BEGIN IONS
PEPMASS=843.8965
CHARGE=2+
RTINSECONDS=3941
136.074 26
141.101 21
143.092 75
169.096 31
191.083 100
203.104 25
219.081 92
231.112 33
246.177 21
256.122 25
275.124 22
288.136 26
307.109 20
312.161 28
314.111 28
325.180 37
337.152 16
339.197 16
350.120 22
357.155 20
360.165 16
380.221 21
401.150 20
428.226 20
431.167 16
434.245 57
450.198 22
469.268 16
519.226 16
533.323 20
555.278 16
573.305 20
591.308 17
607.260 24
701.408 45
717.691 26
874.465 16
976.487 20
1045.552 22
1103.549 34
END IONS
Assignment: SMVTEYGMSPAVGMVK
Confidence in the match: 90%
Mods: none
Elemental formula: C72H119N17O23S3
Monoisotopic mass: 1685.7827 Da
Intensity explained: 34%
Backbone bonds with an ion: 5 of 15
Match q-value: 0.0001
Protein match: ATP-dependent zinc metalloprotease FtsH (ftsH, Q6M2F0)
Species: Corynebacterium glutamicum
Observed mass: 1685.778 Da
Residues whose order the peaks leave open: S1-M2, V3-Y6, G7-S9, P10-V12, G13-M14, V15-K16
Peak assignments: 246.177: y2; 434.245: y4; 701.408: y7; 976.487: y10; 219.081: b2; 191.083: a2; 288.136: internal VGM; 136.074: Y immonium

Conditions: Sample species: Corynebacterium glutamicum ATCC 13032. Recorded for this sample: strain: ATCC 13032; genotype: wild type; material: cells; medium: glucose minimal medium; time: late exponential phase; treatment: regular iron; dose: 36 µM iron. The peptides result from digestion with trypsin. What were the spectra measured on? TripleTOF 6600.